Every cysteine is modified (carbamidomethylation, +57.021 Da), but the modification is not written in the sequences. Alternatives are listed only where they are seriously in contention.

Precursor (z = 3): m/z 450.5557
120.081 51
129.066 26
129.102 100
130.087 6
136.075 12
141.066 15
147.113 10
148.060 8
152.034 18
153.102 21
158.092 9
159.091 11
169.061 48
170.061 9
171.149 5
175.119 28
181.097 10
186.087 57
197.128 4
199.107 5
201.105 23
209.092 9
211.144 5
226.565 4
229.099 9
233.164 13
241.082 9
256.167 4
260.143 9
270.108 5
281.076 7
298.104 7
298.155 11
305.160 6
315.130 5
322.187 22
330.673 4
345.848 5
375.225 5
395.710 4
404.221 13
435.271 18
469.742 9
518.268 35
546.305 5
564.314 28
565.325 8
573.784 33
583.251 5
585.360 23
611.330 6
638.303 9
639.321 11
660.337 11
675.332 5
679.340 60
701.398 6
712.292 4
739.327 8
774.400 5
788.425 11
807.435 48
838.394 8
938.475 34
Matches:
1. GQEPMKDEIFR 0.99
Explained intensity: 57% | Bonds covered: 9 of 10 | Species: Fervidobacterium pennivorans | Measured neutral mass: 1348.645 Da | Order taken from the database: G1-Q2
Marked peaks:
ion	m/z
F immonium	120.08
a2	158.09
b2-NH3	169.06
y1	175.12
b2	186.09
internal PM-CO	201.11
internal PM	229.10
internal MK	260.14
b3-NH3	298.10
y2-NH3	305.16
b3	315.13
y2	322.19
y8+++	345.85
y6-NH3++	395.71
y6++	404.22
y3	435.27
y7++	469.74
y8++	518.27
y4-H2O	546.31
y4	564.31
y9-H2O++	573.78
y10-NH3++	638.30
precursor++	675.33
y5	679.34
y6	807.44
y7	938.48

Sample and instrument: The sample originates from Fervidobacterium pennivorans DSM 9078. Sample conditions: strain: DSM 9078; genome: CP003260. The enzyme used for digestion was trypsin. Instrument = Orbitrap Exploris 480.